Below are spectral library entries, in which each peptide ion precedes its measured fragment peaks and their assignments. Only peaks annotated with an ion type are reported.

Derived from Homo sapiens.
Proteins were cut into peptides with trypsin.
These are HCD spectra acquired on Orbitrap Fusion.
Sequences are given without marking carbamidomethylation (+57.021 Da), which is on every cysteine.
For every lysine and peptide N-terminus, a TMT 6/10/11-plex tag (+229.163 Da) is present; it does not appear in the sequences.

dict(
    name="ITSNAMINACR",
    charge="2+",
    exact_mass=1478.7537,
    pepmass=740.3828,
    peak_mz=[230.169,1137.509,716.411,847.454,175.118,343.253,315.257,1036.461,645.378,318.122,444.300,133.043,949.421,731.865,960.528,158.092,503.199,835.379,1074.576,374.164,688.418,389.155,764.351,520.229,531.331,346.118,1145.603],
    abundance=[100,55,46,45,32,32,29,20,18,17,11,11,11,10,10,9,8,8,8,8,7,7,6,6,6,6,6],
    assignment=["cleaved tag","y10","b5","b6","y1","b1","a1","y9","b4","y2-17","b2","imm(C(cam))","y8","prec-17^2","b7","y1-17","y4-17","y7","b8","y6-17^2","a5","y3-17","y6","y4","b3","internal-NAC","b9"]
)
Conf.: 99%

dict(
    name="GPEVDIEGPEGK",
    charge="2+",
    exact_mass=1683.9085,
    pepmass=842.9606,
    peak_mz=[230.170,727.379,716.412,433.296,969.507,513.284,958.541,845.457,287.191,659.390,376.274,612.353,1073.557,840.467,1026.529,584.361,485.289,259.196,1398.723,1172.635,227.102,1252.633,834.449,1309.642,441.195,941.513,827.436,833.959],
    abundance=[100,99,73,40,35,33,33,30,29,26,22,22,19,18,15,12,12,11,10,9,9,8,8,7,7,7,6,5],
    assignment=["cleaved tag","b5","y5","y2","b7","b3","y7","y6","b1","y4","y1","b4","y8","b6","b8","a4","a3","a1","y11","y9","internal-PE","b10","prec-17^2","b11","internal-PEVD","y7-17","y6-18","prec-18^2"]
)
Conf.: 99%

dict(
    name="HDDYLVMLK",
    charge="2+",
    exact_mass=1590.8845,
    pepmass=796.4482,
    peak_mz=[230.170,597.281,376.274,873.429,620.398,972.494,482.255,760.343,719.466,489.359,367.229,1103.534,995.613,339.233,1225.669,845.437,136.075,1110.646,832.553,1216.623],
    abundance=[100,43,31,27,21,21,20,19,17,13,12,12,11,9,8,8,7,7,6,5],
    assignment=["cleaved tag","b3","y1","b5","y3","b6","b2","b4","y4","y2","b1","b7","y6","a1","y8","a5","imm(Y)","y7","y5","b8"]
)
Conf.: 99%

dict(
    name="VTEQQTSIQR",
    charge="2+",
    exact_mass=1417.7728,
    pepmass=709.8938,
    peak_mz=[230.170,175.118,1090.550,301.242,329.238,1003.518,815.443,989.508,860.459,687.398,701.370,559.326,158.090,732.405,700.884,286.151,985.501,430.282],
    abundance=[100,47,30,29,22,19,15,14,13,12,11,10,10,9,9,9,8,8],
    assignment=["cleaved tag","y1","y9","a1","b1","b7","b5","y8","y7","b4","prec-17^2","b3","y1-17","y6","prec-18^2","y2-17","b7-18","b2"]
)
Conf.: 99%

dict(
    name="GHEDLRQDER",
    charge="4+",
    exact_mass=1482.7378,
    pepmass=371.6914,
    peak_mz=[304.161,175.119,287.191,408.719,424.249,513.276,334.664,230.170,212.628,396.254,530.219,419.186,547.247,259.196,530.756,286.152,158.092,277.150,466.233,245.076,352.176,668.315,287.133,394.200],
    abundance=[100,56,54,50,41,40,35,34,33,24,14,13,12,12,12,11,10,10,8,7,6,6,6,6],
    assignment=["y2","y1","b1","y6^2","b2","internal-DLRQ","b4^2","cleaved tag","b2^2","a2","y4-17","y3","y4","a1","y8^2","y2-18","y1-17","b3^2","y7^2","internal-ED","y5^2","b4","y2-17","b8^3"]
)
Conf.: 99%

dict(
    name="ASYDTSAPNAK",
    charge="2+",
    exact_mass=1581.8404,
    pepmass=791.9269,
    peak_mz=[230.170,658.407,666.329,854.407,925.447,376.275,301.207,388.239,917.527,273.212,447.311,729.443,767.376,816.480,836.397,907.435,897.447,826.414,1282.650,523.305,783.418,782.925,1136.537,561.354,360.248,551.300,1032.559],
    abundance=[100,98,64,36,36,30,29,25,25,22,21,21,16,15,13,13,12,11,10,10,9,8,8,8,7,7,7],
    assignment=["cleaved tag","y4","b4","b6","b7","y1","b1","b2","y7","a1","y2","y5","b5","y6","b6-18","b7-18","a7","a6","y10","a3","prec-17^2","prec-18^2","b9","y3","a2","b3","y8"]
)
Conf.: 99%